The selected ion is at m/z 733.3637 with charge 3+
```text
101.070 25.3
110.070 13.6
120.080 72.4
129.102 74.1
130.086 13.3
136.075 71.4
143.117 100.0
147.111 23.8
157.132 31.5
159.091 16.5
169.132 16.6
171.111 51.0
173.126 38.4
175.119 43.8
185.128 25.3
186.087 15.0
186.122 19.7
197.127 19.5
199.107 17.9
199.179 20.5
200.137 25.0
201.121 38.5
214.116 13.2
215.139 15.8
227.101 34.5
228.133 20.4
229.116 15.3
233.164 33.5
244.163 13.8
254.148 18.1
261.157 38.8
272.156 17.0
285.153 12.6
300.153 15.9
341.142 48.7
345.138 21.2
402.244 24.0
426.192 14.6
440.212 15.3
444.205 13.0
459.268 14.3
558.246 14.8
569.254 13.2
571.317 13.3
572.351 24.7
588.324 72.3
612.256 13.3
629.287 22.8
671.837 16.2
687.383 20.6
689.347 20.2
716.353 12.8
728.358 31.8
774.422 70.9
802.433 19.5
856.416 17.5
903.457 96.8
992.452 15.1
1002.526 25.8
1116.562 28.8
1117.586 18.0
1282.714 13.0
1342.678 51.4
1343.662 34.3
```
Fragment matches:
  175.12 y1
  402.24 y3
  588.32 y4
  687.38 y5
  774.42 y6
  903.46 y7
  1002.53 y8
  1116.56 y9
  1342.68 y11
  671.84 y11 2+
  171.11 b2
  444.21 b5
  629.29 b7
  728.36 b8
  856.42 b9
  426.19 b5-H2O
  612.26 b7-NH3
  143.12 a2
  285.15 internal ANV
  341.14 internal PEN
  345.14 internal DSAA
  440.21 internal PENV
  569.25 internal PENVE
  101.07 Q immonium
  159.09 W immonium
Peptide: AVDSAANVQPENVESVWNLR (prob. 99%)
Modified residues: none | Elemental formula: C94H148N28O33 | Share of listed intensity explained: 47% | Backbone bonds with an ion: 13 of 19 | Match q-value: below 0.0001

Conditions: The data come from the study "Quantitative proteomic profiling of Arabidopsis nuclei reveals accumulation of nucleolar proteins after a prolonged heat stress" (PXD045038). This one is from Arabidopsis thaliana. Experimental condition: strain: Col-0; material: seedling nuclei; time: 15-day-old seedlings; medium: MS medium with 1% sucrose; extract: nuclear protein extract. Digestion: trypsin. The mass spectrometer was Q Exactive Plus.